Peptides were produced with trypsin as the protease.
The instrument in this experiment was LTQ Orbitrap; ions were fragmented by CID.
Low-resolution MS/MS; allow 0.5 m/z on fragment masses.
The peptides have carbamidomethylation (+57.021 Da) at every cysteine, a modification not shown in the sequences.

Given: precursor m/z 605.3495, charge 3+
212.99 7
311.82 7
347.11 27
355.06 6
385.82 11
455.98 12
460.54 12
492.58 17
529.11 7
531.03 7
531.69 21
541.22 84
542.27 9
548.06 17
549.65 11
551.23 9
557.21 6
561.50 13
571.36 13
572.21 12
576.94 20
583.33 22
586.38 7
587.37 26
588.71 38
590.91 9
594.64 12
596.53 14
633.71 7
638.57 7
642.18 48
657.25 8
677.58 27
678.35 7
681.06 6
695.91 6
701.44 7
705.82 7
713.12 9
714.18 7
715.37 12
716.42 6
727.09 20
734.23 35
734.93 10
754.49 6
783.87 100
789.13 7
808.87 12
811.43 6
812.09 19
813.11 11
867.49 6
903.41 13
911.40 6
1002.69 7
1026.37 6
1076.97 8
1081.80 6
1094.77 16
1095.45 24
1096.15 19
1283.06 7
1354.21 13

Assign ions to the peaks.
y3 (347.11); b9 2+ (455.98); y11 2+ (551.23); b11 2+ (557.21); b6-NH3 (583.33); b13 2+ (642.18); y13 2+ (657.25); b14 2+ (677.58); y7 (701.44); y14-H2O 2+ (705.82); b7 (713.12); y14 2+ (715.37); b15 2+ (734.23); b16 2+ (783.87); y9 (903.41); b9 (911.40); y10 (1002.69); b10 (1026.37); b11-H2O (1095.45)

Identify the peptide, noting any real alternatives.
SNAIDVIVVDSVAALVTK
Estimated probability: 99%